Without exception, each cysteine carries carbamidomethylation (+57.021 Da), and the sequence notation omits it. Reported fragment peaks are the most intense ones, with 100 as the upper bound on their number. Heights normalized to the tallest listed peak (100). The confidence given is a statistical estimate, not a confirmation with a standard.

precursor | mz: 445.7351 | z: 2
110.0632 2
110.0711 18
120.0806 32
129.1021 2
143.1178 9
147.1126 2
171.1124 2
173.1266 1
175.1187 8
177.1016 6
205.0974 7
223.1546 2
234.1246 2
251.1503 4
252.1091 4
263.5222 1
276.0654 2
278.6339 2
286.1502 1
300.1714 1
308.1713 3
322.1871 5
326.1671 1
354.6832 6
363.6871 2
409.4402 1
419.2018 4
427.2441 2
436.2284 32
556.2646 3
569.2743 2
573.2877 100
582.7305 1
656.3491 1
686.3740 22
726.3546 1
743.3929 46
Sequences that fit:
#1 FGLHNFR: 99%
PTMs: none
Error: -0.3 ppm
Intensity explained: 92%
Cleavages seen: 6 of 6
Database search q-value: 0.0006
Order not fixed by the main ion series: none
Peak identities: 110.0711 is immonium H | 120.0806 is immonium F | 143.1178 is internal-GL-CO | 171.1124 is internal-GL | 175.1187 is y1 | 177.1016 is a2 | 205.0974 is b2 | 223.1546 is internal-LH-CO | 251.1503 is internal-LH | 252.1091 is internal-HN | 278.6339 is y4-NH3++ | 300.1714 is b3-H2O | 308.1713 is internal-GLH | 322.1871 is y2 | 363.6871 is y6-NH3++ | 419.2018 is y3-NH3 | 436.2284 is y3 | 556.2646 is y4-NH3 | 569.2743 is b5 | 573.2877 is y4 | 686.3740 is y5 | 743.3929 is y6

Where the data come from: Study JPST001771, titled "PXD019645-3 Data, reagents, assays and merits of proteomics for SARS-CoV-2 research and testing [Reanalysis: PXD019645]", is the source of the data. Conditions of this sample: material: cells. Cleavage enzyme: trypsin. Tandem mass spectra were obtained on Orbitrap Fusion Lumos.